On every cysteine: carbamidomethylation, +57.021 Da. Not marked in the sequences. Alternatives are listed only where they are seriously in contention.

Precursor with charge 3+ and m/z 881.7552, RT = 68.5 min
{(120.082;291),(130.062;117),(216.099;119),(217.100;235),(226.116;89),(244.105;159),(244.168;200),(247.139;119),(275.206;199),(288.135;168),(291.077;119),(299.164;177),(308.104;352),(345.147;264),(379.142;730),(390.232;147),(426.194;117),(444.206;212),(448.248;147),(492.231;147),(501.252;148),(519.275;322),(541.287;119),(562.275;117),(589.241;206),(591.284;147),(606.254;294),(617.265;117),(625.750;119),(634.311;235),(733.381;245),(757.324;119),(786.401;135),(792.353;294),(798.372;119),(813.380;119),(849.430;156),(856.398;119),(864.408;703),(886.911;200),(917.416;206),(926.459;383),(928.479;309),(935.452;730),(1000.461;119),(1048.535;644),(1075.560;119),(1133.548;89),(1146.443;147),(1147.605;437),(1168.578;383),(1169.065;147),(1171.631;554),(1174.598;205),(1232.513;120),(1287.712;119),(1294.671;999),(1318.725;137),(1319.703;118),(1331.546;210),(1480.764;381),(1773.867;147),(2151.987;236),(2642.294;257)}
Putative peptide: FCALNWENQSVFVLAMVDEDKK
Conf.: 99%
Close rivals: none found
PTMs: only the fixed ones
Molecular formula: C118H179N29O36S2
Calculated mass: 2642.2509 Da
Error: -2.7 ppm
Intensity explained: 53%
Backbone bonds with an ion: 15 of 21
Neutral mass: 2642.244 Da
Stretches of unproven order: F1-C2, N5-W6, E7-Q9, S10-V11
Marked peaks: 1294.671 = y11+, 379.142 = b3+, 935.452 = y8+, 864.408 = y7+, 1048.535 = y9+, 1147.605 = y10+, 926.459 = y16++, 1168.578 = y20++, 1480.764 = y13+, 308.104 = b2+, 519.275 = y4+, 792.353 = b6+, 120.082 = immonium F, 733.381 = y6+, 634.311 = y5+, 589.241 = b5-NH3+, 275.206 = y2+, 390.232 = y3+, 492.231 = b4+, 1232.513 = b10-H2O+, 216.099 = internal-QS

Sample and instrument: Proteins were cut into peptides with trypsin.